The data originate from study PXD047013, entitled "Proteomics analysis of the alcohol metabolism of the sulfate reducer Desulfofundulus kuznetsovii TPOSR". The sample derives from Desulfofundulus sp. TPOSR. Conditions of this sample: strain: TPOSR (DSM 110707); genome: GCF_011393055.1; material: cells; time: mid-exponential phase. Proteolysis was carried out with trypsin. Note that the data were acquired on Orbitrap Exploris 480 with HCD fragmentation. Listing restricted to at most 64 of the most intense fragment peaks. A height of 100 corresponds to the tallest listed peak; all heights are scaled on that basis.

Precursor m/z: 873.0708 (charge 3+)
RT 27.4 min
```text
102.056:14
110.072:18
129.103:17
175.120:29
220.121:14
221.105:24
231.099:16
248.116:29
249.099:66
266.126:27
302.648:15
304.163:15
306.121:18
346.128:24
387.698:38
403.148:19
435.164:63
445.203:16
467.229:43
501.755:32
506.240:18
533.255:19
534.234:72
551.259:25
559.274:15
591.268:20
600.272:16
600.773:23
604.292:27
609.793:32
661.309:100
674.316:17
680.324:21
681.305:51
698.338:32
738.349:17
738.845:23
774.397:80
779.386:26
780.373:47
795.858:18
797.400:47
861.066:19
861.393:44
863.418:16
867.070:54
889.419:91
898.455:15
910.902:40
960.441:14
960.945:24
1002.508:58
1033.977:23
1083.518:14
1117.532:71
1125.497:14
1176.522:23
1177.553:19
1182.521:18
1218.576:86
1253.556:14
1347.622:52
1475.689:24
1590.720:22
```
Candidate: QHGEVFVTEDGAETDLDLGHYER (99%)
Chemical formula: C112H165N31O42
Calculated monoisotopic mass: 2616.1728 Da
Mass error: +6.8 ppm
Intensity explained: 91%
Cleavages seen: 20 of 22
Stretches of unproven order: Q1-H2, G3-E4
Fragment assignments: imm. E at 102.056; imm. H at 110.072; y(1) at 175.120; int(TE) at 231.099; b(2)-H2O at 248.116; b(2)-NH3 at 249.099; b(2) at 266.126; y(4)++ at 302.648; y(2) at 304.163; b(3)-NH3 at 306.121; int(TED) at 346.128; y(6)++ at 387.698; int(TEDG) at 403.148; b(4)-NH3 at 435.164; y(3) at 467.229; y(8)++ at 501.755; b(5)-H2O at 533.255; b(5)-NH3 at 534.234; b(5) at 551.259; y(9)++ at 559.274; b(11)-H2O++ at 591.268; b(11)++ at 600.272; b(11)++ isotope at 600.773; y(4) at 604.292; y(10)++ at 609.793; y(5) at 661.309; y(11)++ at 674.316; b(6)-H2O at 680.324; b(6)-NH3 at 681.305; b(6) at 698.338; y(13)++ at 738.349; y(13)++ isotope at 738.845; y(6) at 774.397; b(7)-H2O at 779.386; b(7)-NH3 at 780.373; y(14)++ at 795.858; b(7) at 797.400; p-H2O+++ at 867.070; y(7) at 889.419; b(8) at 898.455; y(16)++ at 910.902; y(17)++ at 960.441; y(17)++ isotope at 960.945; y(8) at 1002.508; y(18)++ at 1033.977; y(19)++ at 1083.518; y(9) at 1117.532; b(10)-NH3 at 1125.497; y(21)++ at 1176.522; b(11)-NH3 at 1182.521; y(10) at 1218.576; b(12)-NH3 at 1253.556; y(11) at 1347.622; y(13) at 1475.689; y(14) at 1590.720